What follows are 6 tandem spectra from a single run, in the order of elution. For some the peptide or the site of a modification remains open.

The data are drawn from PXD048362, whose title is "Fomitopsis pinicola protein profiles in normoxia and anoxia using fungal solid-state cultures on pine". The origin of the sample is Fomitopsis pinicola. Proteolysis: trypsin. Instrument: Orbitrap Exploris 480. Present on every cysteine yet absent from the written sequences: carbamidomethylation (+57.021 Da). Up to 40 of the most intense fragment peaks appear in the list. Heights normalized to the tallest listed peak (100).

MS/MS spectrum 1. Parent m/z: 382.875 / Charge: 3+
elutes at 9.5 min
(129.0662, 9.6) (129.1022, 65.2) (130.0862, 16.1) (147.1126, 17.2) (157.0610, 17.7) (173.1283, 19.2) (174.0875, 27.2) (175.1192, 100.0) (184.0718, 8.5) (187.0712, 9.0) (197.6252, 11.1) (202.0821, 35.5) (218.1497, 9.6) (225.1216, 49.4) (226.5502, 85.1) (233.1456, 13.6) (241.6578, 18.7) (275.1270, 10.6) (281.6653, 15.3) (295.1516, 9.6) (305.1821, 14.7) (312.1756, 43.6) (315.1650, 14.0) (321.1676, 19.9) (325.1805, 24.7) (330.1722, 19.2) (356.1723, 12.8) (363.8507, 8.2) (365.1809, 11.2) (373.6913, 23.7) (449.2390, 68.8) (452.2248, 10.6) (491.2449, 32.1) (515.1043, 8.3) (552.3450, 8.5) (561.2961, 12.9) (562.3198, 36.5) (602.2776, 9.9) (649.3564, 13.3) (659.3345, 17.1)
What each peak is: y1 (147.1126), y2 (218.1497), y3 (305.1821), y5 (491.2449), b2++ (129.1022), y1-NH3 (130.0862), y6-H2O (602.2776)
Peptide matches: {"KKAQAEGESAK": 0.90}
Mods: none
Molecular formula: C47H83N15O18
Measured neutral mass: 1145.603 Da

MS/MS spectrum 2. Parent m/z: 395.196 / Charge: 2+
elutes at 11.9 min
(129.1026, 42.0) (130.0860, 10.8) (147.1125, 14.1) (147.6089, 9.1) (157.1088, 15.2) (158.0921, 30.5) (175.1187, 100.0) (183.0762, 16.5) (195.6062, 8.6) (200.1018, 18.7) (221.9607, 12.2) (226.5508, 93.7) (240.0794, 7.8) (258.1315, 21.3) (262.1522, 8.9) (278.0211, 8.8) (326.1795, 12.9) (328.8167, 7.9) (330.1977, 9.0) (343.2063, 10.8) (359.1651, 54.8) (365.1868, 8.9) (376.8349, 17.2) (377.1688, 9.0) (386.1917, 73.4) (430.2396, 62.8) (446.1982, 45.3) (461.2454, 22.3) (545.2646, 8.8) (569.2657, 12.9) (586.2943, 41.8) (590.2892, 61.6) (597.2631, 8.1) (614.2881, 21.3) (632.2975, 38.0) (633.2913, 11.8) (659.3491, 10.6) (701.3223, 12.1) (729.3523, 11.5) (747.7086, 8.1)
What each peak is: y1 (175.1187), y2 (262.1522), y4 (461.2454), y5 (590.2892), b2 (200.1018), y1-H2O (157.1088), y1-NH3 (158.0921), y6-NH3 (701.3223), b2-NH3 (183.0762), b6-H2O (597.2631), precursor-H2O++ (386.1917)
Peptide matches: {"AQEAQSR": 0.55}
Measured neutral mass: 788.377 Da

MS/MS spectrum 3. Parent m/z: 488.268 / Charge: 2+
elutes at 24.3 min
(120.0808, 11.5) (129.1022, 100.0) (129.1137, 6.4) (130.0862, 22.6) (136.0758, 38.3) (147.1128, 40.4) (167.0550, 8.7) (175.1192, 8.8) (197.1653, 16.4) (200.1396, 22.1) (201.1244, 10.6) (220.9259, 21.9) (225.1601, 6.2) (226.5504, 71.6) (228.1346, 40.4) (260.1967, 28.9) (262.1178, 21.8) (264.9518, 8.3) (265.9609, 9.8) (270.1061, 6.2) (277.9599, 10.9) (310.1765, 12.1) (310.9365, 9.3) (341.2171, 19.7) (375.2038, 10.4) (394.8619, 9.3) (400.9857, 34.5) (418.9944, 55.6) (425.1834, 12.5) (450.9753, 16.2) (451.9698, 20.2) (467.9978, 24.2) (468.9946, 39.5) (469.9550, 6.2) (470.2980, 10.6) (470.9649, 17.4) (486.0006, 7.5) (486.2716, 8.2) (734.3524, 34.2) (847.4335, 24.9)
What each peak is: y1 (147.1128), y2 (310.1765), y5 (734.3524), y6 (847.4335), y1-H2O (129.1022), y1-NH3 (130.0862), b2-NH3 (225.1601), b4-NH3 (486.2716), IFN internal (375.2038), FNY internal (425.1834), immonium F (120.0808), immonium Y (136.0758)
Peptide matches: {"KIFNYYK": 0.85}
Mods: none
Molecular formula: C49H70N10O11
Measured neutral mass: 974.521 Da

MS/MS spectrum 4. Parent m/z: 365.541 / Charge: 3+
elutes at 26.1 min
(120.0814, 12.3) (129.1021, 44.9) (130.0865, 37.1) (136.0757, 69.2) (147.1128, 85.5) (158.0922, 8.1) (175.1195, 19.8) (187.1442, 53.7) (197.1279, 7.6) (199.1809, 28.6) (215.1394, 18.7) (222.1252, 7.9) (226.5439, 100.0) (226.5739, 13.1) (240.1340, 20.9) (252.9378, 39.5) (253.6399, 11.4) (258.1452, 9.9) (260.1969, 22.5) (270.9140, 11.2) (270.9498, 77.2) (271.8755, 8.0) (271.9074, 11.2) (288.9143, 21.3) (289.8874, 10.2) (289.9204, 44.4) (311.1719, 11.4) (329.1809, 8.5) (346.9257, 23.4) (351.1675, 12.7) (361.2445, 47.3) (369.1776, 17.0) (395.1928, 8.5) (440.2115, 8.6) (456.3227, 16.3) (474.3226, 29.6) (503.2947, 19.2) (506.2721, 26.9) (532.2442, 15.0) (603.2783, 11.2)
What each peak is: y1 (147.1128), y2 (260.1969), y3 (361.2445), b2 (258.1452), y1-H2O (129.1021), y1-NH3 (130.0865), y4-H2O (456.3227), b2-H2O (240.1340), b3-H2O (369.1776), b4-H2O (532.2442), b5-H2O (603.2783), immonium Y (136.0757)
Peptide matches: {"EKEYALTIK": 0.95}
Mods: none
Molecular formula: C50H83N11O16
Measured neutral mass: 1093.601 Da

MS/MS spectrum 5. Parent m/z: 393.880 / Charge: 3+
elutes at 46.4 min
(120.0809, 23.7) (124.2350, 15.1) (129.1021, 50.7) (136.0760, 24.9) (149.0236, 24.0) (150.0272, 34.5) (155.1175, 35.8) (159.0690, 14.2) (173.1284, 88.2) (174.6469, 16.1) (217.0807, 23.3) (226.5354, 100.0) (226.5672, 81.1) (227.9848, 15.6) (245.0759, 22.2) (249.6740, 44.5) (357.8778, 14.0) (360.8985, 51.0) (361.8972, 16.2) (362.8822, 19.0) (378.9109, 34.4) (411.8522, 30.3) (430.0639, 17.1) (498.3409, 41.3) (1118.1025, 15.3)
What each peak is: no assignments
Peptide matches: none found
Measured neutral mass: 1178.618 Da

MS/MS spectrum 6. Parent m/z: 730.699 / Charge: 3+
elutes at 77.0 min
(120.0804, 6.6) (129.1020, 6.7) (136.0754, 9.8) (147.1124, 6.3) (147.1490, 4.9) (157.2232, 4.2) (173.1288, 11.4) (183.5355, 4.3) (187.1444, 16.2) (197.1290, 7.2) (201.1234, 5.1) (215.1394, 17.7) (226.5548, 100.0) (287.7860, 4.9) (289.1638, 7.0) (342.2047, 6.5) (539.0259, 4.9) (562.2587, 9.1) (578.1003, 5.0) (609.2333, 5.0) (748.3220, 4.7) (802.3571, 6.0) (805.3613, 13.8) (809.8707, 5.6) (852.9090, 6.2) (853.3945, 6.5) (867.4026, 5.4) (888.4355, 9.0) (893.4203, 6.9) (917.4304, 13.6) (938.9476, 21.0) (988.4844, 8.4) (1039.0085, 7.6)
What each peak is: no assignments
Peptide matches: unknown
Measured neutral mass: 2189.075 Da